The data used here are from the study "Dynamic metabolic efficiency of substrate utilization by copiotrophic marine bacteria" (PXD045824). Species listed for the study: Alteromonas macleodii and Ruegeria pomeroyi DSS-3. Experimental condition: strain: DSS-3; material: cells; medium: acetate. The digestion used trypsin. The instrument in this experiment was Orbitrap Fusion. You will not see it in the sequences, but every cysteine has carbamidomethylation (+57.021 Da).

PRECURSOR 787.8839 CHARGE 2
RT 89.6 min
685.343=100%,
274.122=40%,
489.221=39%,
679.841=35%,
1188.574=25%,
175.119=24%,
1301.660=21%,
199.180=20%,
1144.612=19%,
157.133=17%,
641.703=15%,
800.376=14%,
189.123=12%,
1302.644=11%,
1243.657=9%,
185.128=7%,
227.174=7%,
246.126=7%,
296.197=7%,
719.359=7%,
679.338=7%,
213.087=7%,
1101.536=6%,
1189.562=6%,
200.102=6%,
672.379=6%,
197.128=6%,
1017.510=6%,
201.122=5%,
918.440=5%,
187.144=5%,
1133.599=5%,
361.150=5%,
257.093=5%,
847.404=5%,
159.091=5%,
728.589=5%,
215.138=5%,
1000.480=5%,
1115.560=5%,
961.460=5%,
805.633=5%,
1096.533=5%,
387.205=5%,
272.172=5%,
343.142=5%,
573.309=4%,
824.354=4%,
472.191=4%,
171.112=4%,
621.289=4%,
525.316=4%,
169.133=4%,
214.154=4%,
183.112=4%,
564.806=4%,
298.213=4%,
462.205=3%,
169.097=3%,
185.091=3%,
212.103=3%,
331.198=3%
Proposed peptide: ICLSTSLDPVPCGR 99%
Modifications: only the fixed ones; Backbone bonds with an ion: 8 of 13; Taxon: Ruegeria pomeroyi; Order not shown by the fragments: I1-C2, S6-L7, P9-V10, P11-G13
Explained peaks:
685.343 → y6
274.122 → b2
489.221 → y4
1188.574 → y11
175.119 → y1
1301.660 → y12
800.376 → y7
246.126 → a2
213.087 → internal-DP
1101.536 → y10
197.128 → internal-PV
201.122 → internal-LS
1000.480 → y9
387.205 → b3
472.191 → y4-NH3
169.133 → internal-PV-CO
183.112 → internal-LS-H2O
185.091 → internal-DP-CO